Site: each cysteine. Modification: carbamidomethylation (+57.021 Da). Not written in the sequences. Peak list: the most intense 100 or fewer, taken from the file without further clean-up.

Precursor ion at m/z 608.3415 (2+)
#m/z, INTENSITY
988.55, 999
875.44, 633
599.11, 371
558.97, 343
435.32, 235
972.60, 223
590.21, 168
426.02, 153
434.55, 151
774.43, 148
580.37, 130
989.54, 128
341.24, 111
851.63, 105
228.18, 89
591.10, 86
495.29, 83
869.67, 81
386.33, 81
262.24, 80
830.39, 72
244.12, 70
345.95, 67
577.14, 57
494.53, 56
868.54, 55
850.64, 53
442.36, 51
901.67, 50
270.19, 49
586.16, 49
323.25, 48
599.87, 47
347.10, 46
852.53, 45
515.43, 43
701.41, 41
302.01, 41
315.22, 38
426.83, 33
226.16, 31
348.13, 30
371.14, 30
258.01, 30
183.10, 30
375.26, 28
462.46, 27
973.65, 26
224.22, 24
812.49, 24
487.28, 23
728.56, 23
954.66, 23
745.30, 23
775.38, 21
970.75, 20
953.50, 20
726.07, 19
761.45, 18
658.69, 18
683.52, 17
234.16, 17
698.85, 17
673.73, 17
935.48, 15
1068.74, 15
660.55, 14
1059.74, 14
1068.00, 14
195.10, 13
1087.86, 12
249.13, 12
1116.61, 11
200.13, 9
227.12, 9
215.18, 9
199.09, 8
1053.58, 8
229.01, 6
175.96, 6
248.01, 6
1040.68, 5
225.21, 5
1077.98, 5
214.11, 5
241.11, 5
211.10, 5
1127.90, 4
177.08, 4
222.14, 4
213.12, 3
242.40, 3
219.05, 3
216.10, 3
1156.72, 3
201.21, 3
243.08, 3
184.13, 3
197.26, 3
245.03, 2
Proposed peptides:
1. VKITCVEAAPK (probable, 95%)
Modifications: only the fixed ones; Precursor mass error: -0.7 ppm; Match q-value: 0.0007; Species: Staphylococcus aureus; Neutral mass: 1214.668 Da
Identified fragments: 988.55: y9, 875.44: y8, 599.11: p-18^2+, 558.97: y10^2+, 972.60: b9, 774.43: y7, 989.54: y9 isotope, 341.24: b3, 228.18: b2, 386.33: y4, 830.39: b7, 244.12: y2, 442.36: b4, 323.25: b3-18, 515.43: y5, 701.41: b6, 315.22: y3, 226.16: y2-18, 973.65: b9 isotope, 812.49: b7-18, 954.66: b9-18, 775.38: y7 isotope

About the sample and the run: The biological source of the sample is Staphylococcus aureus subsp. aureus str. Newman. Sample details: strain: Newman; material: cells; medium: chemically defined medium without methionine; treatment: methionine addition after methionine deprivation; dose: 10 mM methionine. The protease used was trypsin. Expect fragment mass errors of up to 0.5 m/z.